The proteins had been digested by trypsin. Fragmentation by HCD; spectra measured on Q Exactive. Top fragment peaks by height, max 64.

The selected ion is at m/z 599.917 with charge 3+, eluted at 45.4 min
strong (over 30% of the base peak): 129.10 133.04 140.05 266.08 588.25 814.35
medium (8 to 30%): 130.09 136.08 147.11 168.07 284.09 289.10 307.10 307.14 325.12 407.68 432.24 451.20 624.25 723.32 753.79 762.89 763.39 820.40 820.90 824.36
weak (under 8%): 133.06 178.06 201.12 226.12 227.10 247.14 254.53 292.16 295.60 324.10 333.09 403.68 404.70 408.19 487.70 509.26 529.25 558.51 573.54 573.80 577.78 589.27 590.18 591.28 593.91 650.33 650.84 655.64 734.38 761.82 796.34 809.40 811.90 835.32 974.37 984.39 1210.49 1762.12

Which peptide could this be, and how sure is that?
KYC(cam)GDVTC(cam)PEHSGC(cam)K
Match probability: 99%

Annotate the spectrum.
- 147.11: y1
- 307.14: y2
- 451.20: y4
- 588.25: y5
- 814.35: y7
- 407.68: y7++
- 974.37: y8
- 487.70: y8++
- 753.79: y13++
- 835.32: y14++
- 292.16: b2
- 624.25: b5
- 723.32: b6
- 824.36: b7
- 984.39: b8
- 1210.49: b10
- 129.10: y1-H2O
- 130.09: y1-NH3
- 796.34: y7-H2O
- 403.68: b7-H2O++
- 593.91: precursor-H2O+++
- 333.09: internal-C(cam)GD
- 133.04: immonium C(cam)
- 136.08: immonium Y

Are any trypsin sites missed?
After K1; 1 in total.